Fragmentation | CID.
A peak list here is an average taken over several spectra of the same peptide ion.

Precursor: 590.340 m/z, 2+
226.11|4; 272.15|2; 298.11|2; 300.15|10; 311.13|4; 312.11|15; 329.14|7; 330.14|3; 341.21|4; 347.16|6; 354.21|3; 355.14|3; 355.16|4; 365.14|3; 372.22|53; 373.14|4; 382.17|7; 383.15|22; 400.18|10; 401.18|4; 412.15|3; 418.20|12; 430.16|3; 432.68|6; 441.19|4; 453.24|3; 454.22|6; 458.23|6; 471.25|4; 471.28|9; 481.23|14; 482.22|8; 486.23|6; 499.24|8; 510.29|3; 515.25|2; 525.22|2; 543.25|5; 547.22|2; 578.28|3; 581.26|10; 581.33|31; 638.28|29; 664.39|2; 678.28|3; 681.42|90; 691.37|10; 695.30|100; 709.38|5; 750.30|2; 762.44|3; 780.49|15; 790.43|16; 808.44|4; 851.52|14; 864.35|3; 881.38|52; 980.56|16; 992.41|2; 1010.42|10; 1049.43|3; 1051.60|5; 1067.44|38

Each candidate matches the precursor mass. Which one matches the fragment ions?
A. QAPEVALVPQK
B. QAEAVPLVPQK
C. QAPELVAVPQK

The answer is QAEAVPLVPQK, option B. Matches among the b and y ions: 6 for A, 13 for B and 6 for C.

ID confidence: 99%
Interpreted peaks: internal-PQ 226.11, internal-EAV 300.15, b3-H2O 311.13, b3-NH3 312.11, b3 329.14, y6²⁺ 341.21, y3-H2O 354.21, y3 372.22, b4-H2O 382.17, b4-NH3 383.15, b4 400.18, b4 13C 401.18, a5 471.25, y4 471.28, b5-H2O 481.23, b5-NH3 482.22, b5 499.24, b6-H2O 578.28, precursor-H2O²⁺ 581.33, y6-NH3 664.39, y6 681.42, b7-H2O 691.37, b7 709.38, y7 780.49, b8-H2O 790.43, b8 808.44, y8 851.52, y9 980.56, y10 1051.60